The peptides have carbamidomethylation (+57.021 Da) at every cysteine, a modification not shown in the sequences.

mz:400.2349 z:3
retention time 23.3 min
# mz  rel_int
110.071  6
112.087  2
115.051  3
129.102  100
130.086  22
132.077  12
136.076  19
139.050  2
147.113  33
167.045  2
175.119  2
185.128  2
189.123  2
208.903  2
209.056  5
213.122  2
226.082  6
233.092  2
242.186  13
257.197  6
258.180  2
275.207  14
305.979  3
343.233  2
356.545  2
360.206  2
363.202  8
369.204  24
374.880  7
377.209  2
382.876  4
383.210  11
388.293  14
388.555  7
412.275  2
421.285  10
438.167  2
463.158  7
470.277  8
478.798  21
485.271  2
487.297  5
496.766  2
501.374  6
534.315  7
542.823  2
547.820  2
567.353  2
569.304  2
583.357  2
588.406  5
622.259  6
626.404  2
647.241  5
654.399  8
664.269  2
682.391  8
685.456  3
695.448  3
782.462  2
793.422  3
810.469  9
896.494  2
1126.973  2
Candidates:
- NQDRPSLLKK 99%
Mods: none
Backbone bonds with an ion: 9 of 9
Measured neutral mass: 1197.683 Da
Peak assignments: 112.087 imm(R-NH3), 129.102 y1-H2O, 130.086 y1-NH3, 147.113 y1, 226.082 b2-NH3, 257.197 y2-H2O, 258.180 y2-NH3, 275.207 y2, 343.233 y6(2+), 388.293 y3, 412.275 y7-H2O(2+), 421.285 y7(2+), 470.277 y8-NH3(2+), 478.798 y8(2+), 501.374 y4, 534.315 y9-NH3(2+), 542.823 y9(2+), 588.406 y5, 685.456 y6

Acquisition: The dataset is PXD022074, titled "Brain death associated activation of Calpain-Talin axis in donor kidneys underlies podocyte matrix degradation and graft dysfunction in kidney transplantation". Taxonomy: Homo sapiens. Peptides were generated by digestion with trypsin. MS/MS acquired on Q Exactive HF.